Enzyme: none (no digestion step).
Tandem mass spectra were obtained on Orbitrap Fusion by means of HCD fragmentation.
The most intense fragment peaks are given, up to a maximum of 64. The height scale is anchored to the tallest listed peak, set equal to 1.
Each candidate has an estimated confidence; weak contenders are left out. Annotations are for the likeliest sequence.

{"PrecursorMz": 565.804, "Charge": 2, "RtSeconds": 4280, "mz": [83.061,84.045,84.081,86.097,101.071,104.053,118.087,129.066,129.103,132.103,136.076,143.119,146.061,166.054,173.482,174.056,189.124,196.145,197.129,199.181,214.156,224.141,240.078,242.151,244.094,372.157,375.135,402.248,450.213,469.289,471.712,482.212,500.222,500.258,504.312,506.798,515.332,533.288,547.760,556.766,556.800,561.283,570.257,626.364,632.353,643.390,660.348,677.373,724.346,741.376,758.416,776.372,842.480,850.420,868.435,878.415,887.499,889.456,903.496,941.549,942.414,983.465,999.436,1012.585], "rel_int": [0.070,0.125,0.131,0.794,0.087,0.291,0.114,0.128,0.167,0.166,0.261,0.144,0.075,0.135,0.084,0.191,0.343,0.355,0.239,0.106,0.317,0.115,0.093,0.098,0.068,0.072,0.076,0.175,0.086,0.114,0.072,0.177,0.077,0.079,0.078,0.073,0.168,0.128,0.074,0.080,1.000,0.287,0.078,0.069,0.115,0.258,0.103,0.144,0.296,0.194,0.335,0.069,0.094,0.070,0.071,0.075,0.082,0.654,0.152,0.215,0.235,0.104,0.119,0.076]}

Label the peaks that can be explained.
132.103: y1
402.248: y3
515.332: y4
643.390: y5
758.416: y6
889.456: y7
242.151: b2
500.258: b8++
626.364: y5-NH3
224.141: b2-H2O
868.435: b7-NH3
101.071: a1
214.156: a2
556.800: prec-H2O++
244.094: int(DQ)
375.135: int(MDQ)
84.045: imm. Q-NH3
86.097: imm. L/I
104.053: imm. M

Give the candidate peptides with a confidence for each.
- QIMDQLRNL, probability 99%

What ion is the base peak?
The ion prec-H2O++ accounts for m/z 556.800: the whole peptide after loss of water.